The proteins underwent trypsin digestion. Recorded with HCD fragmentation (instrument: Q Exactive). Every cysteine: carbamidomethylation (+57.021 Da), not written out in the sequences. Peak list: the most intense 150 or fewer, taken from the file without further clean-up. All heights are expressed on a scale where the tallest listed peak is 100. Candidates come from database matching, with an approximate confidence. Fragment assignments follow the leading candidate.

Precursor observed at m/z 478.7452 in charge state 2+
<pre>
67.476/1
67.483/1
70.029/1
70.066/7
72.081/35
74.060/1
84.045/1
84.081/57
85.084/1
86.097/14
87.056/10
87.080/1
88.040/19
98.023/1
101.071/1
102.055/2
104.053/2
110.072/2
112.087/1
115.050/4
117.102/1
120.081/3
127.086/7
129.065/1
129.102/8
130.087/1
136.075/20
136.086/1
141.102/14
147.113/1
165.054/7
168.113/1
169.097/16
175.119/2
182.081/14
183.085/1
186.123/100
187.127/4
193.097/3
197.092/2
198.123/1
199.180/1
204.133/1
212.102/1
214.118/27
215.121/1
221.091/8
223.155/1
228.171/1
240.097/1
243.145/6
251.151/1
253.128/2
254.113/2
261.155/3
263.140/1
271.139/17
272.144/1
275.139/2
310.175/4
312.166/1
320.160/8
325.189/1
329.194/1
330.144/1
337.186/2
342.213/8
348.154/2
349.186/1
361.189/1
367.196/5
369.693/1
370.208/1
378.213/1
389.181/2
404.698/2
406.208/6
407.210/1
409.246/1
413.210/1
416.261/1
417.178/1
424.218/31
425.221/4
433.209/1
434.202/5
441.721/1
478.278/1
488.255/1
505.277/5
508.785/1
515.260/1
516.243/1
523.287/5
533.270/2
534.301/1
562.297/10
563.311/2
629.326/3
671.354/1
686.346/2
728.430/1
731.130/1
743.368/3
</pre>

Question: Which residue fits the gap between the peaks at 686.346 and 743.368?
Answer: Spacing 57.022 -> glycine (G), residue mass 57.021.

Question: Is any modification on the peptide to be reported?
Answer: Yes. Present: a diglycine remnant of ubiquitin on K6.

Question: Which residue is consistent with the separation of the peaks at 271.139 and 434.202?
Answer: Gap: 163.063 | Match: tyrosine (Y) | Residue mass: 163.063

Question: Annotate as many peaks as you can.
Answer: V immonium (72.081) | a1 (87.056) | Y immonium (136.075) | y1 (182.081) | y1 iso1 (183.085) | a2 (186.123) | a2 iso1 (187.127) | internal GY-CO (193.097) | b2-NH3 (197.092) | b2 (214.118) | b2 iso1 (215.121) | internal GY (221.091) | a3 (243.145) | b3-H2O (253.128) | b3-NH3 (254.113) | internal YV (263.140) | b3 (271.139) | b3 iso1 (272.144) | internal VGY (320.160) | internal VK[+114.0429] (342.213) | y2-H2O (406.208) | y2-H2O iso1 (407.210) | y6-NH3(2+) (413.210) | b4-NH3 (417.178) | y2 (424.218) | y2 iso1 (425.221) | b4 (434.202) | y3-H2O (505.277) | b5-H2O (515.260) | b5-NH3 (516.243) | y3 (523.287) | b5 (533.270) | internal GYVK[+114.0429] (562.297) | y4 (686.346) | y5 (743.368)

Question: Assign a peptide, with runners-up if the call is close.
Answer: NVGYVK[+114.0429]Y (prob. 0.99)

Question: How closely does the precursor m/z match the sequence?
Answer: theoretical_mz=478.7454; error=-0.5 ppm.

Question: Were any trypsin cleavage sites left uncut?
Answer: There are none.

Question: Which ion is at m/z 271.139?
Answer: mz=271.139; ion=b3; description=the first 3 residues (NVG), charge 1+

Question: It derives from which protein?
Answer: RNA-binding protein 45 (Rbm45, Q8BHN5), residues 428 to 434.